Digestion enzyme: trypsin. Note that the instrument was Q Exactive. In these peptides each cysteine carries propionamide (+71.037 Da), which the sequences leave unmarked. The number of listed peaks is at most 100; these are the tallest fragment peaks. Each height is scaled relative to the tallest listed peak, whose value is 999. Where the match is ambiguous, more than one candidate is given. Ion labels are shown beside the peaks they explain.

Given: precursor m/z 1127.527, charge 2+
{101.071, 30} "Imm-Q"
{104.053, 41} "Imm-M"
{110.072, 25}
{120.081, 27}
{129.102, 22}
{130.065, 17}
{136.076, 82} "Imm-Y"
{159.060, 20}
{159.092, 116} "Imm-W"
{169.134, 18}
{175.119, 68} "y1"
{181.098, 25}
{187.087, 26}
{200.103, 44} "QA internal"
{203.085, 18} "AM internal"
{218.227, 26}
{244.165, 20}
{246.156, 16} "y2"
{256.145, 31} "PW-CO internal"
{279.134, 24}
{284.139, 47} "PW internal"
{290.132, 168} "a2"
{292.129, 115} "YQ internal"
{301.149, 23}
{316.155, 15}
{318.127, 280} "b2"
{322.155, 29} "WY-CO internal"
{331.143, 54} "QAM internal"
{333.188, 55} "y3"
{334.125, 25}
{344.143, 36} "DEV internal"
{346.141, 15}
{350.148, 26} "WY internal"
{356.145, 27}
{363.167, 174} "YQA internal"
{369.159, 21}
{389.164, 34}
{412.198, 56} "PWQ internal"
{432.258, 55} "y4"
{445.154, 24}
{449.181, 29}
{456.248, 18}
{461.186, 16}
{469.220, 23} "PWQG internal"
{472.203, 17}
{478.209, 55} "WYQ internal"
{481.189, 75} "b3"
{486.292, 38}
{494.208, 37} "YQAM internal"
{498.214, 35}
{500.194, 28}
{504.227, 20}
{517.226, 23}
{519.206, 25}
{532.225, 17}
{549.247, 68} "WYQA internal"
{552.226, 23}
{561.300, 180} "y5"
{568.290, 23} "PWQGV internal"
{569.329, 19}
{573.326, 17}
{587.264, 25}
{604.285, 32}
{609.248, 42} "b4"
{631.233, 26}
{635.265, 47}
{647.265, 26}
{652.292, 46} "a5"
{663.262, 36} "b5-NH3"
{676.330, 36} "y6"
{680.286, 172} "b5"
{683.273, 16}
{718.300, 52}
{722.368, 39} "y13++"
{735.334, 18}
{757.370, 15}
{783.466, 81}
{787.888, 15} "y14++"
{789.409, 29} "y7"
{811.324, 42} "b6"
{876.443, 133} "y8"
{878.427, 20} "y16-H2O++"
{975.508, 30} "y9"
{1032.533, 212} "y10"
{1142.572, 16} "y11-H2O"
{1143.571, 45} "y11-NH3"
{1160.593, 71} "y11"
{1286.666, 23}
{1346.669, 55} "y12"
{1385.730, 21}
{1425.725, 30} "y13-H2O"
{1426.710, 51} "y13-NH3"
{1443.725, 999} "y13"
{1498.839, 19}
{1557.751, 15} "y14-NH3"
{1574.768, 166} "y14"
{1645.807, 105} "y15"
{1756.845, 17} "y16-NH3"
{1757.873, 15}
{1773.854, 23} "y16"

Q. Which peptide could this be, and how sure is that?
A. MWYQAMPWQGVSLDEVSAR 99%

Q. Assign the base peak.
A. At m/z 1443.725 the ion is y13, which denotes the last 13 residues (PWQGVSLDEVSAR), charge 1+.

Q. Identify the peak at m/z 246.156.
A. Identity of m/z 246.156: y2 - the last 2 residues (AR), charge 1+.